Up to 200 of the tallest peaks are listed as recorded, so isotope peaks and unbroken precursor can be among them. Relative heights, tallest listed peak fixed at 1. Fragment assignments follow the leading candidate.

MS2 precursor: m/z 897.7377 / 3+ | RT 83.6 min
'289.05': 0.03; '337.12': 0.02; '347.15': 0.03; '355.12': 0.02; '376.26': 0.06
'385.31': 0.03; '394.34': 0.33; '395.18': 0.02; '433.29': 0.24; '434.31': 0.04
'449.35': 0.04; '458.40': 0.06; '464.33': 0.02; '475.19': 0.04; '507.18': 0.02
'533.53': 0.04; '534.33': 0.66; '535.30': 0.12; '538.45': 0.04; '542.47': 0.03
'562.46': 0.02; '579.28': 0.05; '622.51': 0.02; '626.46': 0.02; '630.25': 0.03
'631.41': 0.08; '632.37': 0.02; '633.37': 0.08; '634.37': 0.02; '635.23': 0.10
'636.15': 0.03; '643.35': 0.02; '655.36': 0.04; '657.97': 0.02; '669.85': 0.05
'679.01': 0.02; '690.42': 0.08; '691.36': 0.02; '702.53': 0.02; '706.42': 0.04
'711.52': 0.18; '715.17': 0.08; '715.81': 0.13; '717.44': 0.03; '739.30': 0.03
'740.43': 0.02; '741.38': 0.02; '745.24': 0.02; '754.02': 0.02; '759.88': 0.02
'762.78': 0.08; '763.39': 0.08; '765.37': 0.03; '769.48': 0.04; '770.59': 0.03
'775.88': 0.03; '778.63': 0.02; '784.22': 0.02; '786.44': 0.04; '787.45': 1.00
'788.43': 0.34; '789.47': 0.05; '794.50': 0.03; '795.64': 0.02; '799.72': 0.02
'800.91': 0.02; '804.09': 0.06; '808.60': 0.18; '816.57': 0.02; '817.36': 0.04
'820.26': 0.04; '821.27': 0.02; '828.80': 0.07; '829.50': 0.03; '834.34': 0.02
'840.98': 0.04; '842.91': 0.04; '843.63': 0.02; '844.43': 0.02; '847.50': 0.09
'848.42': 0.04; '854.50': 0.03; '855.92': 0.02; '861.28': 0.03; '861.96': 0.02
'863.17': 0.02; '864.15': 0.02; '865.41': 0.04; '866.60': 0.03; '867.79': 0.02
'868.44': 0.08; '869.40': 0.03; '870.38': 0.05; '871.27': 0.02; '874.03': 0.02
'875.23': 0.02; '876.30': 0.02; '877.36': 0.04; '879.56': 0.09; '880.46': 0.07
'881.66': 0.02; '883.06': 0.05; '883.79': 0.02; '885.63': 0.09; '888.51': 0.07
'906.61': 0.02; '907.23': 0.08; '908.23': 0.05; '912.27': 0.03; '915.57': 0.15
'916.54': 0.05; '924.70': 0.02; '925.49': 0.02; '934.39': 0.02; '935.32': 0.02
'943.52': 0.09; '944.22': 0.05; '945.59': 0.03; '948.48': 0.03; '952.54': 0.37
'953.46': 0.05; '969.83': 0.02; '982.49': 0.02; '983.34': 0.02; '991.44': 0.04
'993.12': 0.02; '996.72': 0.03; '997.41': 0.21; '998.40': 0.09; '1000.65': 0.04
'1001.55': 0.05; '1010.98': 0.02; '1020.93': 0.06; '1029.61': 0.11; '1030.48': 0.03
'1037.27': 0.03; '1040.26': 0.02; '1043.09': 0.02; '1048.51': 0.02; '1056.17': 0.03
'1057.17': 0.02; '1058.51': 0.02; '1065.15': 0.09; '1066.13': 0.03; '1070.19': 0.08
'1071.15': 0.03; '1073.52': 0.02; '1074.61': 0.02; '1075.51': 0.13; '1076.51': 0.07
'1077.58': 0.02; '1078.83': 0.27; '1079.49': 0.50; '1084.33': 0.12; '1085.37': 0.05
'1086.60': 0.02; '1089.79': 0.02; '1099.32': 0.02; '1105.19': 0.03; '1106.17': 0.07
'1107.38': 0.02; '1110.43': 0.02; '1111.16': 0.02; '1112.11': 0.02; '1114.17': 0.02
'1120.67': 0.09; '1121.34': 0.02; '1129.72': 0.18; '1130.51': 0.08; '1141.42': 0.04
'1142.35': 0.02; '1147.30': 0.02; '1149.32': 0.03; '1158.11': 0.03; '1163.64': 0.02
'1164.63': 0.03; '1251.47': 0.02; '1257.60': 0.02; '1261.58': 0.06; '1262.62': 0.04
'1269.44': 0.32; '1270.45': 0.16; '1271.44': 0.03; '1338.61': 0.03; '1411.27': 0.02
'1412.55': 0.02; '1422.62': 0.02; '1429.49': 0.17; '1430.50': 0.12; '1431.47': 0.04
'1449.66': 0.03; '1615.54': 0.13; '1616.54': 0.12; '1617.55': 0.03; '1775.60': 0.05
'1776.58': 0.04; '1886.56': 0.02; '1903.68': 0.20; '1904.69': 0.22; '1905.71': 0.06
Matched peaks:
376.26	y1 +K[TMT6plex]
433.29	y2 +G
534.33	y3 +T
633.37	y4 +V
690.42	y5 +G
787.45	y6 +P
394.34	y6(2+)
915.57	y7 +Q
1075.51	y8 +C[Carbamidomethyl]
1261.58	y9 +W
631.41	y9(2+)
711.52	y10(2+) +C[Carbamidomethyl]
847.50	y13(2+) +SGQ
579.28	b3 +[TMT6plex]-SFD
739.30	b4 +C[Carbamidomethyl]
868.44	b5 +E
997.41	b6 +E
1084.33	b7 +S
1141.42	b8 +G
1269.44	b9 +Q
635.23	b9(2+)
1429.49	b10 +C[Carbamidomethyl]
1615.54	b11 +W
808.60	b11(2+)
1775.60	b12 +C[Carbamidomethyl]
1903.68	b13 +Q
952.54	b13(2+)
1029.61	b15(2+) +PG
1078.83	b16(2+) +V
1129.72	b17(2+) +T
769.48	y6-18
879.56	b12-18(2+)
943.52	b13-18(2+)
1120.67	b17-18(2+)
434.31	y2+i
535.30	y3+i
634.37	y4+i
691.36	y5+i
788.43	y6+i
869.40	b5+i
916.54	y7+i
998.40	b6+i
1076.51	y8+i
1085.37	b7+i
1142.35	b8+i
1262.62	y9+i
1270.45	b9+i
1430.50	b10+i
1616.54	b11+i
1776.58	b12+i
1904.69	b13+i
Best candidate: [TMT6plex]-SFDC[Carbamidomethyl]EESGQC[Carbamidomethyl]WC[Carbamidomethyl]QPGVTGK[TMT6plex] via the M+1 peak
Match probability: 80%
Other candidates: [TMT6plex]-SFDC[Carbamidomethyl]EESGQ[Deamidated]C[Carbamidomethyl]WC[Carbamidomethyl]QPGVTGK[TMT6plex] (5%)
Source protein: Laminin subunit alpha-2 (LAMA2, P24043)
Position in protein: 976-994
Organism: Homo sapiens

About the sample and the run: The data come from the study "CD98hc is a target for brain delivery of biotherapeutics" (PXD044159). Organism of origin: Homo sapiens. For digestion, trypsin was used. Acquired on Orbitrap Fusion with CID. Fragment m/z values are accurate only to about 0.5.